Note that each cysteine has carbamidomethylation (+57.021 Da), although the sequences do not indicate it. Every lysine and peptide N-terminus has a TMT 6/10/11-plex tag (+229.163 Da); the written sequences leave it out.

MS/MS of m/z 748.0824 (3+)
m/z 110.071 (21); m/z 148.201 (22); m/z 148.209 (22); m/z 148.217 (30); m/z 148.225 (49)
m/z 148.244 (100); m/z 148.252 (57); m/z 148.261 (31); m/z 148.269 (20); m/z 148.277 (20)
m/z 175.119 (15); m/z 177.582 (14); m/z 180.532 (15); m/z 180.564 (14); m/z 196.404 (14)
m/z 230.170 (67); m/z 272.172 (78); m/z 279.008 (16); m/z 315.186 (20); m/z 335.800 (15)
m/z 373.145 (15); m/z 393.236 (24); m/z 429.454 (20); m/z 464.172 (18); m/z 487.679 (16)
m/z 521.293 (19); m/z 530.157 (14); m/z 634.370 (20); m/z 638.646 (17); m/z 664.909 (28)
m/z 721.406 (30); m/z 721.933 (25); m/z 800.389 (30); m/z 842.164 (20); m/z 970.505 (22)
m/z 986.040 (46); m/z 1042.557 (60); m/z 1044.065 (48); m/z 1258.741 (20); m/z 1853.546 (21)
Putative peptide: YQLSIHKNPNTSEPR
Estimated probability: 99%
PTMs: only the fixed ones
Molecular formula: C93[13C]8H162N26[15N]2O29
Precursor error: -0.8 ppm
From protein: Sodium/potassium-transporting ATPase subunit alpha (ATP1A1, A0ABI8A2Q4)
Species: Felis catus
Residues the ladder does not order: I5-K7, P9-E13
Marked peaks: 175.119 is y1 | 272.172 is y2 | 800.389 is y7 | 393.236 is b1 | 521.293 is b2 | 634.370 is b3 | 721.406 is b4 | 664.909 is b7^2+ | 721.933 is b8^2+ | 986.040 is b13^2+ | 110.071 is immonium H | 230.170 is whole tag

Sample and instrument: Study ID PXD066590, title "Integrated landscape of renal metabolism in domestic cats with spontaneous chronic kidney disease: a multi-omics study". organism=Felis catus. The sample: material: kidney medulla. Proteins were digested with trypsin. Spectrometer: Orbitrap Fusion Lumos.